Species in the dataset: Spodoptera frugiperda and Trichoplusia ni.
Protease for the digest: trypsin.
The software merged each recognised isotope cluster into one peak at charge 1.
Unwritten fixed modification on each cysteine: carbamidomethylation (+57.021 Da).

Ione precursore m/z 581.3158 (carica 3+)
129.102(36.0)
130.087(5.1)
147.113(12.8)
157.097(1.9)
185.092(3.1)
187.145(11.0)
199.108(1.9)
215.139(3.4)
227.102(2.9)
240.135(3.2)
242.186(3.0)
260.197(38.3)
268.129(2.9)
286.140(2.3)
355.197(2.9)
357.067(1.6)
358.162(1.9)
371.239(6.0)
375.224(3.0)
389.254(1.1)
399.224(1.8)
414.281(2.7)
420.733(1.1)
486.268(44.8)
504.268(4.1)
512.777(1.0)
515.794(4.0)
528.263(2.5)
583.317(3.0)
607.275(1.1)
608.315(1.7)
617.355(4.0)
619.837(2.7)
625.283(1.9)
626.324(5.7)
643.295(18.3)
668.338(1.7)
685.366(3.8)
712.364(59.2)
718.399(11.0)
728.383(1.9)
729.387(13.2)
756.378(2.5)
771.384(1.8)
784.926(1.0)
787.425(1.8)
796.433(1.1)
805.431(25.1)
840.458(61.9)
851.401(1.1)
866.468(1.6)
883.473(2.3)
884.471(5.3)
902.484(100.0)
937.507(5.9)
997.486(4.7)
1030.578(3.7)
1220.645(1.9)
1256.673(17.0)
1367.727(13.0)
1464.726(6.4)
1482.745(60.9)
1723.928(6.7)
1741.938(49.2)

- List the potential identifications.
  {"TIRDPEKPSTLEDLK": "99%"}

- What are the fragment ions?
  129.10 is y1-H2O; 130.09 is y1-NH3; 147.11 is y1; 157.10 is internal-PS-CO; 185.09 is internal-PS; 187.15 is a2; 199.11 is internal-PE-CO; 215.14 is b2; 227.10 is internal-PE; 242.19 is y2-H2O; 260.20 is y2; 268.13 is internal-PST-H2O; 286.14 is internal-PST; 355.20 is internal-PEK; 358.16 is internal-LED; 371.24 is b3; 375.22 is y3; 399.22 is internal-PSTL; 420.73 is b7 2+; 486.27 is b4; 504.27 is y4; 512.78 is b9 2+; 515.79 is y9 2+; 528.26 is internal-PSTLE; 583.32 is b5; 617.36 is y5; 619.84 is b11 2+; 643.30 is internal-PSTLED; 712.36 is b6; 718.40 is y6; 787.43 is y7-H2O; 805.43 is y7; 840.46 is b7; 884.47 is y8-H2O; 902.48 is y8; 937.51 is b8; 1030.58 is y9; 1256.67 is y11; 1367.73 is b12; 1464.73 is b13-H2O; 1482.75 is b13; 1741.94 is parent

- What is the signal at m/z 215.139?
  m/z 215.139 represents b2, namely the first 2 residues (TI), charge 1+.

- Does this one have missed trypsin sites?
  Missed sites: 1, after R3.

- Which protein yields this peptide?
  SFRICE_018313 (SFRICE_018313, A0A2H1WZU7, Spodoptera frugiperda), residues 53 to 67; it is shared, with other genes numbering 1.